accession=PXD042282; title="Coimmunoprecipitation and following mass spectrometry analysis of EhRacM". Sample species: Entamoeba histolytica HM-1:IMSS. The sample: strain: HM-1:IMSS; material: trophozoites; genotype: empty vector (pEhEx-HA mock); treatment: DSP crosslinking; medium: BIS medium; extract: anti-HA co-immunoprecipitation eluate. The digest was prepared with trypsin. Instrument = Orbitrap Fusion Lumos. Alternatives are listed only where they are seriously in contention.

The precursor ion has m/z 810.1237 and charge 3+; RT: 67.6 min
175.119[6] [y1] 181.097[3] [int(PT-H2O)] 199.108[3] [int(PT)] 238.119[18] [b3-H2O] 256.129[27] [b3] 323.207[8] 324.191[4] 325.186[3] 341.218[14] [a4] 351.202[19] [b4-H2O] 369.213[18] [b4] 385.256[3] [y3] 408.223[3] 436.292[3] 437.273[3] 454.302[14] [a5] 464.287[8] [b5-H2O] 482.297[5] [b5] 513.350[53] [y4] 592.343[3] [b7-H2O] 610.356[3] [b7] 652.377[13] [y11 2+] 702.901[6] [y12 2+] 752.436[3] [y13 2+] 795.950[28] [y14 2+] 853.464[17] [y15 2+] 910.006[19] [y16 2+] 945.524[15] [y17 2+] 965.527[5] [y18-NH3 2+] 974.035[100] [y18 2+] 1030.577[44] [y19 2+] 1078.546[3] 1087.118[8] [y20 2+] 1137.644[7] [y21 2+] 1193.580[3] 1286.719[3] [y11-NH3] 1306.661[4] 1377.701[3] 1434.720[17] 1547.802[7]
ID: GPTLIGALDSVTPPERPVDKPLR, probability 0.99
Modified residues: none
Molecular formula: C108H182N30O33
Monoisotopic mass: 2427.3486 Da
Share of listed intensity explained: 89%
Bonds covered: 14 of 22
Precursor neutral mass: 2427.349 Da
Order not shown by the fragments: G1-P2, P13-D19, P21-L22